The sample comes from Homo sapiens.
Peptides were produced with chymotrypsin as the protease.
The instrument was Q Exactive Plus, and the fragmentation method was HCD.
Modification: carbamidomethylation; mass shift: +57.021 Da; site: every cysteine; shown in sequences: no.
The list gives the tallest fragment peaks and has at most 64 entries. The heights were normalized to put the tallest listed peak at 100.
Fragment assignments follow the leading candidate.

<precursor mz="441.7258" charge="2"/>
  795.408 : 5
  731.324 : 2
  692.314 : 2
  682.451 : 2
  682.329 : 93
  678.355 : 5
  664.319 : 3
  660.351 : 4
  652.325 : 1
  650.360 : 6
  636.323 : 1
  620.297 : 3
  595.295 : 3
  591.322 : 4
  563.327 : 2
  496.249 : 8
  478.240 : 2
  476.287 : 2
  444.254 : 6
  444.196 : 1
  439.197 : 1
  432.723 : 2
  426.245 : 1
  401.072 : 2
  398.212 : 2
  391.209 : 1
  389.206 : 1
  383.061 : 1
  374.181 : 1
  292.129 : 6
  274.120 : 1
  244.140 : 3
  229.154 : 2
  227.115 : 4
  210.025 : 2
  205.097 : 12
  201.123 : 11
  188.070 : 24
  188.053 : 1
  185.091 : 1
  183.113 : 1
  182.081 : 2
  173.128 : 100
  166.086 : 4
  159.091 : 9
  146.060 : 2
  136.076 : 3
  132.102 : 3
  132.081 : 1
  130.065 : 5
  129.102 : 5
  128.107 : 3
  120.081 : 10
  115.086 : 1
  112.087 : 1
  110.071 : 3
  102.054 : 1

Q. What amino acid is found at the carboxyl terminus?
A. Tryptophan (W)

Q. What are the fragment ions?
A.
ion	m/z
y1+	205.10
y2+	292.13
y3+	439.20
y4+	595.30
y5+	682.33
y6+	795.41
y6++	398.21
b2+	201.12
b4+	444.25
b5+	591.32
b6+	678.36
y2-H2O+	274.12
y5-H2O+	664.32
y6-H2O++	389.21
b2-H2O+	183.11
b4-H2O+	426.25
b6-H2O+	660.35
a2+	173.13
a5+	563.33
a6+	650.36
prec-H2O++	432.72
internal SR	244.14
internal SRF	391.21
internal SRFS	478.24
R-NH3 immonium	112.09
F immonium	120.08
W immonium	159.09

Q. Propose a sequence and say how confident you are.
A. SLSRFSW, 99%

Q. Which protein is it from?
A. Myelin basic protein (MBP, P02686), residues 244 to 250.

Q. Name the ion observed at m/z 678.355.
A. m/z 678.355, ion b6+, the first 6 residues (SLSRFS), charge 1+.

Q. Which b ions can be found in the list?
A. b2, b4, b5 and b6.